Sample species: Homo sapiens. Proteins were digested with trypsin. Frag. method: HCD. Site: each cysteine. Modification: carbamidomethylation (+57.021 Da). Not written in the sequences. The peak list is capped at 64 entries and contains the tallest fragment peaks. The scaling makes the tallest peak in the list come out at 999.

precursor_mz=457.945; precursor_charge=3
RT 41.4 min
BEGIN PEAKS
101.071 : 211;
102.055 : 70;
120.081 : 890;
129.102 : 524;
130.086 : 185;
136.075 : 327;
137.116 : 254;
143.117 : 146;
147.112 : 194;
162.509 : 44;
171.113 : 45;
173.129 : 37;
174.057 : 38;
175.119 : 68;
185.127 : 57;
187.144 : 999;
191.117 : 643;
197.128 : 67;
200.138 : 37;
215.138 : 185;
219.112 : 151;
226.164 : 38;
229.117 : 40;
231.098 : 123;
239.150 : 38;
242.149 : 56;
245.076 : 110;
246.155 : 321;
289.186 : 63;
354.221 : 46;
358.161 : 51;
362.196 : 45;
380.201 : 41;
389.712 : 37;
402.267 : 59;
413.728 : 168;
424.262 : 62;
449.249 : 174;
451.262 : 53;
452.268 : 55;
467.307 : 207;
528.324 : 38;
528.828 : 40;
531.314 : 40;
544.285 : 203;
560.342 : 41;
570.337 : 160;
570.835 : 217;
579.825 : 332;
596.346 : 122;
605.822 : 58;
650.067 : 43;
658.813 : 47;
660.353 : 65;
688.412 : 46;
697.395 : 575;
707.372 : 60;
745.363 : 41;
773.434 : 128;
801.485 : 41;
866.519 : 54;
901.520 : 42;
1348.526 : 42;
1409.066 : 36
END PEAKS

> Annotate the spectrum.
147.112 y1; 289.186 y3; 402.267 y4; 531.314 y5; 660.353 y6; 773.434 y7; 901.520 y8; 451.262 y8++; 424.262 y11+++; 215.138 b2; 129.102 y1-H2O; 130.086 y1-NH3; 200.138 y2-H2O; 570.337 y10-H2O++; 570.835 y10-NH3++; 197.128 b2-H2O; 187.144 a2; 452.268 parent-NH3+++; 101.071 Imm-Q; 102.055 Imm-E

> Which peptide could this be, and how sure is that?
TLQKKIEEIAAK (prob. 99%)